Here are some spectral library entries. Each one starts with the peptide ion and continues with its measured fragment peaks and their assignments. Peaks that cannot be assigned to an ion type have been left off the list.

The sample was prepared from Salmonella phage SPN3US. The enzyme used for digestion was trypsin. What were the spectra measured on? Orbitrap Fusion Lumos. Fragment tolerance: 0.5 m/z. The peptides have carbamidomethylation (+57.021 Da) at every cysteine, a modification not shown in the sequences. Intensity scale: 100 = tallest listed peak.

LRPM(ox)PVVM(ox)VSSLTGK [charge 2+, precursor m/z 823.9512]
129.1|100.0 y_1-H2O
147.2|54.0 y_1
186.1|36.0 y_2-H2O
187.1|42.8 y_2-NH3
204.1|68.3 y_2
253.1|37.4 b_2-NH3
270.2|26.1 b_2
305.2|69.5 y_3
486.2|38.9 a_4
488.3|32.3 y_5-NH3
505.3|28.2 y_5
514.2|89.5 b_4
592.3|24.9 y_6
674.4|57.6 y_7-NH3
691.3|28.3 y_7
710.3|27.6 b_6
815.0|91.9 precursor-H2O^2
956.5|97.8 b_8
1133.5|30.1 y_11
Reliability: 99%

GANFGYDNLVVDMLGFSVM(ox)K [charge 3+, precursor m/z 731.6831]
120.1|100.0 immonium F
136.1|55.7 immonium Y
147.1|20.9 y_1
215.1|31.9 a_3
243.1|30.8 b_3
294.1|31.3 y_2
314.2|27.7 y_5^2
480.2|23.3 y_4
627.3|20.5 y_5
684.2|97.7 y_6
685.3|20.1 y_6+i
797.4|39.8 y_7
952.4|23.1 b_9
1043.4|31.8 y_9
1142.4|27.1 y_10
Reliability: 99%

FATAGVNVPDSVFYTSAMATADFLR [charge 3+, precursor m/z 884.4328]
120.1|100.0 immonium F
136.1|80.1 immonium Y
175.2|51.2 y_1
288.2|22.2 y_2
311.2|21.1 y_5^2
435.2|25.2 y_3
530.3|17.9 b_11^2 or b_6-NH3
547.2|19.4 b_6
621.3|28.5 y_5
644.3|18.1 b_13-H2O^2 or b_7-NH3
722.4|43.6 y_6
723.3|25.8 y_6+i
742.3|22.3 b_8-H2O
743.3|29.8 b_8-NH3
760.4|32.5 b_8
776.3|29.7 y_7-NH3 or b_15-H2O^2
793.3|64.2 y_7
794.4|34.6 y_7+i
840.4|18.9 y_15^2 or b_9-NH3
898.3|79.6 y_16^2
924.4|46.3 y_8
954.5|31.0 b_10-H2O
996.4|17.8 y_18^2
1082.5|24.9 y_10
Reliability: 99%

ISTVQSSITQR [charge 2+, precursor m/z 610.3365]
173.1|33.6 a_2
175.2|29.8 y_1
183.1|17.4 b_2-H2O
201.2|31.4 b_2
284.2|53.6 b_3-H2O
346.3|11.6 y_6^2
383.3|20.7 b_4-H2O
404.3|16.2 y_3
601.5|29.4 precursor-H2O^2
604.3|26.1 y_5
691.4|68.9 y_6
801.4|11.4 y_7-H2O
802.4|13.7 y_7-NH3
819.4|100.0 y_7
918.4|24.5 y_8
1019.6|24.4 y_9
1106.5|18.8 y_10
Reliability: 99%